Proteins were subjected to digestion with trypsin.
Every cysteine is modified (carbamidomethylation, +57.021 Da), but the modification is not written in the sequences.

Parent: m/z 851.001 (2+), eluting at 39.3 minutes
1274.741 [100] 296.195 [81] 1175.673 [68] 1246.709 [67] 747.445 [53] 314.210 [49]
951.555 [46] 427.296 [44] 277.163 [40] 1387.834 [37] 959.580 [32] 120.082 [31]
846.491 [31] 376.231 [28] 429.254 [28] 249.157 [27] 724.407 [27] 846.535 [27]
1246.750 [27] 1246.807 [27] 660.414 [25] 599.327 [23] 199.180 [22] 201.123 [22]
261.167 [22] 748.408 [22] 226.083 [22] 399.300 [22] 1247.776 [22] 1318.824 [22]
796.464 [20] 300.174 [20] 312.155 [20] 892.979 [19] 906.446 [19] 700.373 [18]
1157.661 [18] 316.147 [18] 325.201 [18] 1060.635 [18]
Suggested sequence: LSLIVDTLVSTVDVVK (confidence 90%)
Modifications: none; Share of listed intensity explained: 45%; Backbone bonds with an ion: 8 of 15; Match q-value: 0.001; Stretches of unproven order: L1-S2, S10-K16
Annotated peaks:
- 747.45: y(7)
- 846.49: y(8)
- 959.58: y(9)
- 1060.64: y(10)
- 1175.67: y(11)
- 1274.74: y(12)
- 1387.83: y(13)
- 201.12: b(2)
- 314.21: b(3)
- 427.30: b(4)
- 1157.66: y(11)-H2O
- 296.20: b(3)-H2O
- 399.30: a(4)